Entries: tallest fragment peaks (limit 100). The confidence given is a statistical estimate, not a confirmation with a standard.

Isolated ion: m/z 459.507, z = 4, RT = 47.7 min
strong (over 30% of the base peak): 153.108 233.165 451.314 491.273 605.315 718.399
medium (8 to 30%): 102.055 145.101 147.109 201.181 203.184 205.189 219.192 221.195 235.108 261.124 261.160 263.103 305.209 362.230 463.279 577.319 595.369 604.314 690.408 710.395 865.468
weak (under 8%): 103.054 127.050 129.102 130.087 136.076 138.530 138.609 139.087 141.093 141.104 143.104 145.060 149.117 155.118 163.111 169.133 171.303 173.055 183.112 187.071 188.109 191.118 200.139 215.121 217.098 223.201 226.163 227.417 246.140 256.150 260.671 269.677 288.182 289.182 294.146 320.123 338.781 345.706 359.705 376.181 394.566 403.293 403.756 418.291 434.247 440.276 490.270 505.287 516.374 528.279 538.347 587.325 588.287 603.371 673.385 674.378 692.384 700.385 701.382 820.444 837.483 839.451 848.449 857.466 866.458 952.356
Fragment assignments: 451.314 (y1); 226.163 (y1^2); 538.347 (y2); 269.677 (y2^2); 595.369 (y3); 710.395 (y4); 857.466 (y5); 362.230 (b1); 491.273 (b2); 605.315 (b3); 718.399 (b4); 865.468 (b5); 260.671 (y2-H2O^2); 289.182 (y3-H2O^2); 692.384 (y4-H2O); 839.451 (y5-H2O); 588.287 (b3-NH3); 700.385 (b4-H2O); 848.449 (b5-NH3); 463.279 (a2); 577.319 (a3); 690.408 (a4); 127.050 (internal GS-H2O); 145.060 (internal GS); 173.055 (internal DG); 233.165 (internal IF-CO); 235.108 (internal FD-CO); 261.160 (internal IF); 263.103 (internal FD); 320.123 (internal FDG); 102.055 (imm(E)); 305.209 (cleaved tag)
Hits:
1. (+304.21)-GENIFIFDGSK(+304.21) (confidence 99%)
Theoretical neutral mass: 1834.0086 Da | Explained intensity: 58% | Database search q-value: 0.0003 | Measured neutral mass: 1833.999 Da | Order taken from the database: none

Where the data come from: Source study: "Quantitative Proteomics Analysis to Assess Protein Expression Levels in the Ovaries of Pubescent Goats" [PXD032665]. Sample from Capra hircus. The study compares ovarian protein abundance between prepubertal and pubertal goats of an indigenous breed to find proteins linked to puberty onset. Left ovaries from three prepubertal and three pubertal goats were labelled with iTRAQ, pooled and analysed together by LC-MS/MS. Experimental condition: strain: Anhui white goat; material: ovary; itraq mix: prepubertal and pubertal ovaries. Digestion protease: trypsin. Spectra from Q Exactive HF.